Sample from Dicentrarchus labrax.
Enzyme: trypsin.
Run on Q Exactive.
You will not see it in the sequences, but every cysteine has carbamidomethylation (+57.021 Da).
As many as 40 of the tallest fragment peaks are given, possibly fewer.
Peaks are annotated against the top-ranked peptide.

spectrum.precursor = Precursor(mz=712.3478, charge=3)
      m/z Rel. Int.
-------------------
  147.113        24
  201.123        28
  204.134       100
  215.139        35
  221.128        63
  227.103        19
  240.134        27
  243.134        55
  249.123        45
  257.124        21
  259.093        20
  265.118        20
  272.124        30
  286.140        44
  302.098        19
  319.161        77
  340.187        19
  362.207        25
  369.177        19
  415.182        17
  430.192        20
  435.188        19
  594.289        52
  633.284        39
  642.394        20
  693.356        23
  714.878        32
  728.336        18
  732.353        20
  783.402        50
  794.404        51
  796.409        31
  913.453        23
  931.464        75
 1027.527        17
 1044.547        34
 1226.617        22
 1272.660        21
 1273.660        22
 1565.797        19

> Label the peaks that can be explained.
147.113: y1, 204.134: y2, 319.161: y3, 594.289: y5, 693.356: y6, 794.404: y7, 931.464: y8, 1044.547: y9, 1272.660: y11, 714.878: y13^2+, 796.409: y14^2+, 286.140: b3, 415.182: b4, 430.192: y4-NH3, 913.453: y8-H2O, 1027.527: y9-NH3, 201.123: int(TV), 215.139: int(LE-CO), 243.134: int(LE), 259.093: int(EE), 272.124: int(GVD), 435.188: int(YGVD), 1273.660: y11 iso1

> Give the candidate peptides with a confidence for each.
- GDLEEYGVDLLHTVFQN(deam)GK (99%)

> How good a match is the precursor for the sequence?
Taking 712.3479 as the calculated m/z, the error equals -0.1 ppm.

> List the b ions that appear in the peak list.
b3 and b4.